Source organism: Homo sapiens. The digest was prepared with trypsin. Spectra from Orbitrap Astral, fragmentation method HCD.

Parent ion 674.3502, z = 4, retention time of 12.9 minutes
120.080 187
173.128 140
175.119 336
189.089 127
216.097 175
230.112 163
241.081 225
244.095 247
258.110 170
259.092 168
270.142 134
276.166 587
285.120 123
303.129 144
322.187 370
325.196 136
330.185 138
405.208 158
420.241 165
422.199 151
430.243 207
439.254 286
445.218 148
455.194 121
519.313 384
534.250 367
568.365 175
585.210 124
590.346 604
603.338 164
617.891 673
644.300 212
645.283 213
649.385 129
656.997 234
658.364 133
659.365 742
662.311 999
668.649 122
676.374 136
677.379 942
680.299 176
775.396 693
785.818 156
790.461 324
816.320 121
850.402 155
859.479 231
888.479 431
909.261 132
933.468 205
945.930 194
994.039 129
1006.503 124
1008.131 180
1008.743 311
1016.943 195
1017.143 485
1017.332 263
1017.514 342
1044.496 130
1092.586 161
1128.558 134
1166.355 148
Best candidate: (+304.21)-DVASLSSQLQDTQELLQEETR (99%)
Mods: a TMTpro tag on the N-terminus; Elemental formula: C106[13C]7H189N29[15N]2O44; Theoretical neutral mass: 2693.3680 Da; Share of listed intensity explained: 58%; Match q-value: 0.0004; Source protein: Myosin-11 (MYH11, P35749); Location: 1309-1329
Peak annotations:
120.080 187 unknown
173.128 140 unknown
175.119 336 y_1
189.089 127 unknown
216.097 175 internal SQ
230.112 163 internal TQ
241.081 225 internal EE-H2O
244.095 247 internal QD
258.110 170 internal QE
259.092 168 internal EE
270.142 134 unknown
276.166 587 y_2
285.120 123 internal SSQ-H2O
303.129 144 internal SSQ
322.187 370 unknown
325.196 136 unknown
330.185 138 unknown
405.208 158 y_3
420.241 165 b_1
422.199 151 unknown
430.243 207 unknown
439.254 286 unknown
445.218 148 unknown
455.194 121 unknown
519.313 384 b_2
534.250 367 y_4
568.365 175 unknown
585.210 124 unknown
590.346 604 b_3
603.338 164 unknown
617.891 673 unknown
644.300 212 y_5-H2O
645.283 213 y_5-NH3
649.385 129 a_4
656.997 234 unknown
658.364 133 unknown
659.365 742 b_4-H2O
662.311 999 y_5
668.649 122 unknown
676.374 136 unknown
677.379 942 b_4
680.299 176 unknown
775.396 693 y_6
785.818 156 unknown
790.461 324 b_5
816.320 121 unknown
850.402 155 unknown
859.479 231 b_6-H2O
888.479 431 y_7
909.261 132 unknown
933.468 205 unknown
945.930 194 unknown
994.039 129 unknown
1006.503 124 unknown
1008.131 180 unknown
1008.743 311 unknown
1016.943 195 unknown
1017.143 485 unknown
1017.332 263 unknown
1017.514 342 y_8
1044.496 130 unknown
1092.586 161 b_8
1128.558 134 y_9-NH3
1166.355 148 unknown